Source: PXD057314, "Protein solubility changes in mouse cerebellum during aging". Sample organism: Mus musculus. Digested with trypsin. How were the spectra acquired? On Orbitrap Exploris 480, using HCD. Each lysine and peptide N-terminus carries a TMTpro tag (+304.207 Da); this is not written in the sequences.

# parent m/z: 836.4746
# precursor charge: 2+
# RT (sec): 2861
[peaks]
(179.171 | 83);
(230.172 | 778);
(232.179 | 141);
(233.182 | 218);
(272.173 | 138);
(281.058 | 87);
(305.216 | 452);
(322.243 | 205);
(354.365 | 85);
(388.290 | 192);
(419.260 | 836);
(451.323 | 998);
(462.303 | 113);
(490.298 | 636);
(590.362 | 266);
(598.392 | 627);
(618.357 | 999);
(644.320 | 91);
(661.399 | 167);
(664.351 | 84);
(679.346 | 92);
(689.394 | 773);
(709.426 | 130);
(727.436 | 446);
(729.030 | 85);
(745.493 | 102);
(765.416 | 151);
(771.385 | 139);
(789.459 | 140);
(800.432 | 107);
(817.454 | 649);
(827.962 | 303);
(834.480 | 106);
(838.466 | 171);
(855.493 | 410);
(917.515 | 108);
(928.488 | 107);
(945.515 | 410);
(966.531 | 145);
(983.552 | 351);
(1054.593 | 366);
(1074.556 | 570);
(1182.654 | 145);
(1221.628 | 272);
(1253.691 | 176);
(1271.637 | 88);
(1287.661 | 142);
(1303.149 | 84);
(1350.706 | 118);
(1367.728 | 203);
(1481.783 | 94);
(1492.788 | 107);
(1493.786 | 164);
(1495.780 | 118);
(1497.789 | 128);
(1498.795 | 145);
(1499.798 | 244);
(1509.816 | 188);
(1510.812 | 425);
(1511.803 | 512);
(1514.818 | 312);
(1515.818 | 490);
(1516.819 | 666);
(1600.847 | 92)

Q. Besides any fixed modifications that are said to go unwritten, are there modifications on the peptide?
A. No, none.

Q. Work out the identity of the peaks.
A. 451.323 (y(1)); 598.392 (y(2)); 727.436 (y(3)); 855.493 (y(4)); 983.552 (y(5)); 1054.593 (y(6)); 1182.654 (y(7)); 1253.691 (y(8)); 419.260 (b(1)); 490.298 (b(2)); 618.357 (b(3)); 689.394 (b(4)); 817.454 (b(5)); 945.515 (b(6)); 1074.556 (b(7)); 1221.628 (b(8)); 709.426 (y(3)-H2O); 838.466 (y(4)-NH3); 966.531 (y(5)-NH3); 800.432 (b(5)-NH3); 928.488 (b(6)-NH3); 462.303 (a(2)); 590.362 (a(3)); 661.399 (a(4)); 789.459 (a(5)); 917.515 (a(6)); 827.962 (precursor-NH3^2); 305.216 (whole tag)

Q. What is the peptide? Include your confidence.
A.
1. NAQAQQEFK (secure, 99%)